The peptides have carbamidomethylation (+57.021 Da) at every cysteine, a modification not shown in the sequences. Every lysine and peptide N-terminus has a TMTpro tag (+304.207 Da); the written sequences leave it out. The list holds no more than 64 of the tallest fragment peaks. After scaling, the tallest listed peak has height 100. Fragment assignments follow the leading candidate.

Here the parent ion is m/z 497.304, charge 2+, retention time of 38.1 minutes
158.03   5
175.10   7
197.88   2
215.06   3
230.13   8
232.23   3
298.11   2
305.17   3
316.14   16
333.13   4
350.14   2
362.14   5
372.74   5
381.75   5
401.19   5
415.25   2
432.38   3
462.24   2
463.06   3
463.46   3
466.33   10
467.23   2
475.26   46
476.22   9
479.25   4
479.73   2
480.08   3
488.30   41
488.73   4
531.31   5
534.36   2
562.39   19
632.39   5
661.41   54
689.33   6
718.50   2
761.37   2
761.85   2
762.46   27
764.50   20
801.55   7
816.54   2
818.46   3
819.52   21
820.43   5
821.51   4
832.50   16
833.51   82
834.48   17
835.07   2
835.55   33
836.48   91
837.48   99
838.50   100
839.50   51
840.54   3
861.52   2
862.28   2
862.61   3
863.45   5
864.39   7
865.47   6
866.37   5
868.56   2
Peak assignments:
y1	175.10
y2	232.23
y3	333.13
y4	432.38
y5	531.31
y6	632.39
b1	362.14
b3	562.39
b4	661.41
b5	762.46
b6	819.52
y2-17	215.06
y3-17	316.14
y4-17	415.25
b6-18	801.55
a3	534.36
p-18^2+	488.30
b6 isotope	820.43
Interpretation: GTVVTGR
Reliability: 99%
PTMs: only the fixed ones | Monoisotopic mass: 992.5939 Da | Share of listed intensity explained: 25% | Cleavages seen: 6 of 6 | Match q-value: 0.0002 | Protein: Elongation factor Tu (tuf, A0A291QDM5) | Species: Streptomyces formicae | Neutral mass: 992.593 Da

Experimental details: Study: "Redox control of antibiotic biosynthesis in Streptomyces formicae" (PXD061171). The biological material was derived from Streptomyces formicae. Recorded for this sample: material: whole-cell biomass; medium: SFM agar; time: 5 days growth. Protease: trypsin. Acquisition details: instrument Orbitrap Eclipse, fragmentation CID. Expect fragment mass errors of up to 0.5 m/z.